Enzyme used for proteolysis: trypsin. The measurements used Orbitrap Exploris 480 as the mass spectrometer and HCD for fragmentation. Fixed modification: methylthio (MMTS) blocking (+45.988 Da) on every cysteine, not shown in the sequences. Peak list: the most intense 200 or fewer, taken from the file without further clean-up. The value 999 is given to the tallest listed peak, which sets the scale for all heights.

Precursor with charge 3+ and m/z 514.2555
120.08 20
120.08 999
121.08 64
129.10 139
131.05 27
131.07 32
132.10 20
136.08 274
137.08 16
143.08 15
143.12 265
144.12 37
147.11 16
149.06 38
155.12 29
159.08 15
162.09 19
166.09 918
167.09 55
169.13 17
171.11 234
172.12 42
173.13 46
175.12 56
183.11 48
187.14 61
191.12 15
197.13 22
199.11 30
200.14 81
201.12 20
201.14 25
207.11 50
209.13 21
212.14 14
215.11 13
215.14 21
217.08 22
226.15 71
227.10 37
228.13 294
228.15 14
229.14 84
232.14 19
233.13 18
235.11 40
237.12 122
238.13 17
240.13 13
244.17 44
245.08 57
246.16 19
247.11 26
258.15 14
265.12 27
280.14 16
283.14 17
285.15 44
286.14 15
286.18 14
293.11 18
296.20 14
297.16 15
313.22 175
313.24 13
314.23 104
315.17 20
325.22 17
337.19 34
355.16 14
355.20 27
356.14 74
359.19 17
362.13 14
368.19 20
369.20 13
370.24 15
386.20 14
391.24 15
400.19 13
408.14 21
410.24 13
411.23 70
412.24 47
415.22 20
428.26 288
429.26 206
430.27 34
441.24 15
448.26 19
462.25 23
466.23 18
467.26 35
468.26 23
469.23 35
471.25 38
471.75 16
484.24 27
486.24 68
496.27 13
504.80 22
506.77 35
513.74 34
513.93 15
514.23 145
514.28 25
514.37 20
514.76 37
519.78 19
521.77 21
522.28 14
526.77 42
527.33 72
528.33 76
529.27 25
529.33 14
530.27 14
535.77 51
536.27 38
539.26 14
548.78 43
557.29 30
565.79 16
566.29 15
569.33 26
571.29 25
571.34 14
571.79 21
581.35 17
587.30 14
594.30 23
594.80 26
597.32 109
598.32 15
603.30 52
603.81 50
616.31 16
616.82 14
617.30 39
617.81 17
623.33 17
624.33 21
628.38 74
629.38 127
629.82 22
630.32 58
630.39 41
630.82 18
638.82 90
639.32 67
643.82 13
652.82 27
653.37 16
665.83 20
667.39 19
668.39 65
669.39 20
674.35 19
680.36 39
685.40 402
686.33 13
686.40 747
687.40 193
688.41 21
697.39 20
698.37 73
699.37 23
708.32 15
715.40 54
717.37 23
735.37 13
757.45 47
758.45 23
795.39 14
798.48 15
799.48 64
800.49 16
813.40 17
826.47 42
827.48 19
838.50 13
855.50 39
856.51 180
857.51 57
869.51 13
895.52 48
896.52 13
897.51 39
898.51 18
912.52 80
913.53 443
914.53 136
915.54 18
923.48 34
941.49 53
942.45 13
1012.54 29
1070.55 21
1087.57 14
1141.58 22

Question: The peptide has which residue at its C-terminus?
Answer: It is phenylalanine (F).

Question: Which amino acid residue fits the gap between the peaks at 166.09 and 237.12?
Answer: Between the peaks lies a gap of 71.03, matching alanine (A), for which the residue mass is 71.04.

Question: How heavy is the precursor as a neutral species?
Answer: It comes to 1539.745 Da, via (m/z − 1.00728) × 3.

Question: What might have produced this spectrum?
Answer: KPEEITKDEYAAF (prob. 0.99)

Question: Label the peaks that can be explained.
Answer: imm F at 120.08; imm F iso1 at 121.08; imm Y at 136.08; imm Y iso1 at 137.08; y1 at 166.09; y1 iso1 at 167.09; b2-NH3 at 209.13; b2 at 226.15; y2 at 237.12; y2 iso1 at 238.13; b3-H2O at 337.19; b3 at 355.20; internal-PEE at 356.14; internal-DEY at 408.14; b8-H2O(2+) at 462.25; b4-H2O at 466.23; internal-PEEI at 469.23; b8(2+) at 471.25; b8(2+) iso1 at 471.75; b4 at 484.24; b9-H2O(2+) at 526.77; b9(2+) at 535.77; b9(2+) iso1 at 536.27; a5 at 569.33; b5 at 597.32; b5 iso1 at 598.32; b10(2+) at 617.30; b10(2+) iso1 at 617.81; b11-H2O(2+) at 643.82; b11(2+) at 652.82; b6-H2O at 680.36; b6 at 698.37; b6 iso1 at 699.37; b7 at 826.47; b7 iso1 at 827.48; b8-H2O at 923.48; b8 at 941.49; b9 at 1070.55

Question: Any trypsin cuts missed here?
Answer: It contains 1, located after K7.